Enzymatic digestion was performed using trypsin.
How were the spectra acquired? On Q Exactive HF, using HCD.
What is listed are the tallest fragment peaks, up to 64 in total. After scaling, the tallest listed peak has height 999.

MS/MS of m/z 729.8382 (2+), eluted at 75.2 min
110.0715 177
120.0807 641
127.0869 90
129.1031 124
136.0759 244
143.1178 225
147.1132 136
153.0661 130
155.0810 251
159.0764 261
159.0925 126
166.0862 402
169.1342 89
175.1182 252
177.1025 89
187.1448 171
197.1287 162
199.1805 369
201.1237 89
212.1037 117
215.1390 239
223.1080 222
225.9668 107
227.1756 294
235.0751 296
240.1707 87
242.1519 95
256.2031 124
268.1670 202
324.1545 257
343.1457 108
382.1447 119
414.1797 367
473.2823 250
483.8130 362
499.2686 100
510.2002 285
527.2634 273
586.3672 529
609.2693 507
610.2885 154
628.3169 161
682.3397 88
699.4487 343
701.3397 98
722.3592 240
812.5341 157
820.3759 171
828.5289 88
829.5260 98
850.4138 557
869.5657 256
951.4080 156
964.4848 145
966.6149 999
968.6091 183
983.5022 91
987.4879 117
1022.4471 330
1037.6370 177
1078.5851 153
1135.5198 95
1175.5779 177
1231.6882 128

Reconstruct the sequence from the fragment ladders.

At charge 2+, a precursor m/z of 729.8382 gives a neutral mass of 1457.662 Da.

With water plus a proton (19.018) as the starting point, the y ladder from the C-terminus reads:
y1 166.0862: +147.0684 = F
y2 223.1080: +57.0218 = G
y3 324.1545: +101.0465 = T
y? 850.4138: +526.2593 = a gap (residues unknown)
Last y -> MH+ (whole peptide): 608.26 = a gap (residues unknown)

b series from the N-terminal end, starting value H+ (1.007):
b2 235.0751: +234.0678 = maybe M(+15.99) + S; order not shown
b3 382.1447: +147.0696 = F
b4 510.2002: +128.0555 = Q
b5 609.2693: +99.0691 = V
b? 820.3759: +211.1066 = maybe N + P; order not shown
b? 951.4080: +131.0321 = M
b? 1022.4471: +71.0391 = A
b? 1135.5198: +113.0727 = L/I
What is left from the last b ion to MH+ less water: 305.14 = a gap (residues unknown)

Reading, N- to C-terminus: [gap 234.0678]FQV[gap 211.1066]MALTGF (unresolved stretches are given as masses). Read L as L or I.

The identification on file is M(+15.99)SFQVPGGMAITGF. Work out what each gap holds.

M(+15.99)S weighs 234.067, for the gap of 234.0678.
PGG weighs 211.096, for the gap of 211.1066.
Whole peptide: calculated 1457.668 Da, measured 1457.662.

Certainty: very high, 99%
Fragment ions: {"120.0807": "imm(F)", "850.4138": "y9", "609.2693": "b5", "166.0862": "y1", "414.1797": "internal PGGMA", "1022.4471": "b10", "235.0751": "b2", "510.2002": "b4", "527.2634": "internal PGGMAI", "324.1545": "y3", "223.1080": "y2", "820.3759": "b8", "951.4080": "b9", "382.1447": "b3", "212.1037": "internal PGG", "343.1457": "internal PGGM", "1135.5198": "b11"}